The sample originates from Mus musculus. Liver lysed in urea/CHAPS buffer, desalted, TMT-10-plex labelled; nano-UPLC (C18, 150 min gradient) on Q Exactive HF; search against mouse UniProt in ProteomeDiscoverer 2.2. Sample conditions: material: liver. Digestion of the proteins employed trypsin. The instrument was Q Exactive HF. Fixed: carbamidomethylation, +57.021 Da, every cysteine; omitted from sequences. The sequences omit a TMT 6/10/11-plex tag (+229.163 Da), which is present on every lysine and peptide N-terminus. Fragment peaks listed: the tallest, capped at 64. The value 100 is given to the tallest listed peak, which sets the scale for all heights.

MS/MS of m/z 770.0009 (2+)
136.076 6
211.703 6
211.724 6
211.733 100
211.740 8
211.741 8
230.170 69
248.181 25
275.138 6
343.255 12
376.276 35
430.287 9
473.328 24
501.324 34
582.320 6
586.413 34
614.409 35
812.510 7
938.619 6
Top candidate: LSALLPEPLK (99%)
Formula: C67[13C]8H129N13[15N]2O18 | Monoisotopic mass: 1537.9849 Da | Precursor error: +1.5 ppm | Backbone bonds with an ion: 7 of 9 | From protein: Alanine--glyoxylate aminotransferase 2, mitochondrial (Agxt2, Q3UEG6) | Location: 152-161 | Order taken from the database: P6-E7, P8-L9
Fragment ions: 230.17 = intact tag | 343.26 = b1+ | 376.28 = y1+ | 430.29 = b2+ | 473.33 = a3+ | 501.32 = b3+ | 586.41 = y3+ | 614.41 = b4+ | 812.51 = y5+